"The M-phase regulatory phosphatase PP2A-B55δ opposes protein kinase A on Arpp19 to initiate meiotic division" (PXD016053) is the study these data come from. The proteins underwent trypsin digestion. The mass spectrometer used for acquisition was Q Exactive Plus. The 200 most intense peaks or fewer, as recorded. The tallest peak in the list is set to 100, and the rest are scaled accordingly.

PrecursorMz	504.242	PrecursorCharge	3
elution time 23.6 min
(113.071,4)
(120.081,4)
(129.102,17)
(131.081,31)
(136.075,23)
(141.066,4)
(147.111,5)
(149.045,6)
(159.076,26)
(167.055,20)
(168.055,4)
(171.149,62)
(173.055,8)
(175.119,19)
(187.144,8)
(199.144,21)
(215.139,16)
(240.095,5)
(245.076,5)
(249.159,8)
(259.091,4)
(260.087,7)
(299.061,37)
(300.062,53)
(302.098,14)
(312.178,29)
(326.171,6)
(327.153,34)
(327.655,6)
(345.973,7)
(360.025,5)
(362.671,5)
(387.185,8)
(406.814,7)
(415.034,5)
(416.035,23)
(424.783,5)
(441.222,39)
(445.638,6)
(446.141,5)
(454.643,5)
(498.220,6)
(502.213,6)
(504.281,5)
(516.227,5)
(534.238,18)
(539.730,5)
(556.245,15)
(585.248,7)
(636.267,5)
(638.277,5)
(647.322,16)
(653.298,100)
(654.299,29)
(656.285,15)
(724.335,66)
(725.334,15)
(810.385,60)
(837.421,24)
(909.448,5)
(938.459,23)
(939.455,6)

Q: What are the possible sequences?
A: ASGDELTIAPDEHR
ID confidence: 0.99
Runners-up: n/a

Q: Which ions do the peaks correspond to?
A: a2 (131.081); b2-H2O (141.066); b2 (159.076); int. GD (173.055); y1 (175.119); int. LT-CO (187.144); int. LT (215.139); int. DE (245.076); int. SGD (260.087); int. GDE (302.098); y2 (312.178); y5++ (327.153); y5++ isotope (327.655); y6++ (362.671); y3 (441.222); y4 (556.245); y5-NH3 (636.267); y5 (653.298); y5 isotope (654.299); b7-H2O (656.285); y6 (724.335); y6 isotope (725.334); y7 (837.421); y8 (938.459); y8 isotope (939.455)
Further peaks fit a co-eluting peptide: VVYLEEEK (2+, m/z 504.77): y1 (147.111); b2 (199.144); y4 (534.238); y5 (647.322); y6 (810.385); y7 (909.448)